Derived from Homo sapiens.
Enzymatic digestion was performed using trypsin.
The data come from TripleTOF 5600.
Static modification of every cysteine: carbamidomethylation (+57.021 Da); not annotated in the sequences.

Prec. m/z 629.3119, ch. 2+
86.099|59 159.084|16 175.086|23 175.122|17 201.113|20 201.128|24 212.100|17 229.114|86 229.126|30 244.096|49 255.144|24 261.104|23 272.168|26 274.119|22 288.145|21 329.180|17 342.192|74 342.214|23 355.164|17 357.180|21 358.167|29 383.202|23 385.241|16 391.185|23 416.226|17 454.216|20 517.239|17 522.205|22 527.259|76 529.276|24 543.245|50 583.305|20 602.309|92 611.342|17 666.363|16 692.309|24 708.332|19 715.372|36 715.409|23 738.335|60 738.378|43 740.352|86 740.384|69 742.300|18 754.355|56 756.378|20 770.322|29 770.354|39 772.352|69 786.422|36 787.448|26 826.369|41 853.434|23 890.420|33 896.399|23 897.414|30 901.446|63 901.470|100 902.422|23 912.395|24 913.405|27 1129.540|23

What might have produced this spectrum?
GADIDALCVAPR
Confidence: 99%

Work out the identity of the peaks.
y1: 175.12
y2: 272.17
y5: 602.31
y7: 786.42
y8: 901.45
b3: 244.10
b4: 357.18
b6: 543.25
y2-NH3: 255.14
b9-H2O: 897.41
immonium L/I: 86.10

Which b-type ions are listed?
b3, b4 and b6.

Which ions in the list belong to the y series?
y1, y2, y5, y7 and y8.